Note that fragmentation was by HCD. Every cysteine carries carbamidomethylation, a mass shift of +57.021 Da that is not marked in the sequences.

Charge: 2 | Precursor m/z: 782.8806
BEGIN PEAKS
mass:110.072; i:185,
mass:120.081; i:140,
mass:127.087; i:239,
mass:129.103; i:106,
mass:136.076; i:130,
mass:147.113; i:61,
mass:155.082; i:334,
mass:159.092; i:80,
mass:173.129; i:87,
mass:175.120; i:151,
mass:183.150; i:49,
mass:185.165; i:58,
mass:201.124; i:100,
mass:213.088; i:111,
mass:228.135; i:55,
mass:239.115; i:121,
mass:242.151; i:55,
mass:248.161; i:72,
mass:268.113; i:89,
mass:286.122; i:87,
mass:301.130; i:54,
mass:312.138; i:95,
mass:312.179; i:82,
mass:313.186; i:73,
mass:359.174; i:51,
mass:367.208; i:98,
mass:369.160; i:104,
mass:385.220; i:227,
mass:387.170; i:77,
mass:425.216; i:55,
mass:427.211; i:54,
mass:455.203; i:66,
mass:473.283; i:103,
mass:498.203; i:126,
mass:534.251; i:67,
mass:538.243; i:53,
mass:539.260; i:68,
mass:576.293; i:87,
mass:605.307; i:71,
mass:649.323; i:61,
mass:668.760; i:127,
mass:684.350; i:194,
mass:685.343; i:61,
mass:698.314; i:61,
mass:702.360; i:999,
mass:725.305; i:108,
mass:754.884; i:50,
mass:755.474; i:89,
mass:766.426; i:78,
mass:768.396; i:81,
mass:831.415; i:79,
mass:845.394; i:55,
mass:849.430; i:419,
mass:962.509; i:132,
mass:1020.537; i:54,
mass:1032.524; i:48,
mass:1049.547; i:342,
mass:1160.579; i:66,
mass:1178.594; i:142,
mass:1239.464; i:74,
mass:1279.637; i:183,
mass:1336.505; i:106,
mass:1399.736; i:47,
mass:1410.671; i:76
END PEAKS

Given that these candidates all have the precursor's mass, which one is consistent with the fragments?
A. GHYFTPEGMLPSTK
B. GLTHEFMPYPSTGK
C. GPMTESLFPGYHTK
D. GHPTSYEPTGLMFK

Option: C; peptide: GPMTESLFPGYHTK.

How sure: 99%
Identified fragments: 110.072: imm(H) | 120.081: imm(F) | 127.087: a2 | 129.103: y1-18 | 136.076: imm(Y) | 147.113: y1 | 155.082: b2 | 173.129: int(SL-28) | 201.124: int(SL) | 239.115: int(HT) | 248.161: y2 | 268.113: b3-18 | 286.122: b3 | 301.130: int(YH) | 359.174: a4 | 367.208: y3-18 | 369.160: b4-18 | 385.220: y3 | 387.170: b4 | 425.216: y7^2 | 455.203: int(PGYH) | 498.203: b5-18 | 605.307: y5 | 684.350: y6-18 | 698.314: b7-18 | 702.360: y6 | 831.415: y7-18 | 845.394: b8-18 | 849.430: y7 | 962.509: y8 | 1032.524: y9-17 | 1049.547: y9 | 1160.579: y10-18 | 1178.594: y10 | 1279.637: y11 | 1410.671: y12